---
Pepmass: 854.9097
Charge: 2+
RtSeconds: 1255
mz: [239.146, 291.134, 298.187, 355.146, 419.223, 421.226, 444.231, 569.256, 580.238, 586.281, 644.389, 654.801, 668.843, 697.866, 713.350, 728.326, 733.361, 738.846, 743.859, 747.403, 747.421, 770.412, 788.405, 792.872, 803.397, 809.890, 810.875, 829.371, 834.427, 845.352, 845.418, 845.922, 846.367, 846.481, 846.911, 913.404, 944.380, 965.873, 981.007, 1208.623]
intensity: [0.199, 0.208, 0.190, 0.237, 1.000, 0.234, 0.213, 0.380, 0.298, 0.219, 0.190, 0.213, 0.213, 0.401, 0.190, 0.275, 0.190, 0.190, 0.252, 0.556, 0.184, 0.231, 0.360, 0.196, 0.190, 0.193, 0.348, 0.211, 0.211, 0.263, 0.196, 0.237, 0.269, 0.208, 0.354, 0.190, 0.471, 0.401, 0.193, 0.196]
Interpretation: GEEGQLNSFSQLKSQG, probability 90%
Formula: C71H113N21O28
Mass error: -0.9 ppm
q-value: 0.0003
Peak annotations: 419.223 is y(4); 747.403 is y(7); 728.326 is b(7); 668.843 is y(12)²⁺; 291.134 is y(3); 1208.623 is y(11)

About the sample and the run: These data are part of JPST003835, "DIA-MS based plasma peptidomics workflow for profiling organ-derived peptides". The sample was sourced from Mus musculus. Conditions of this sample: material: muscle; extract: endogenous peptide extract. Take into account that no protease digestion was applied to these peptides. Measured on timsTOF HT.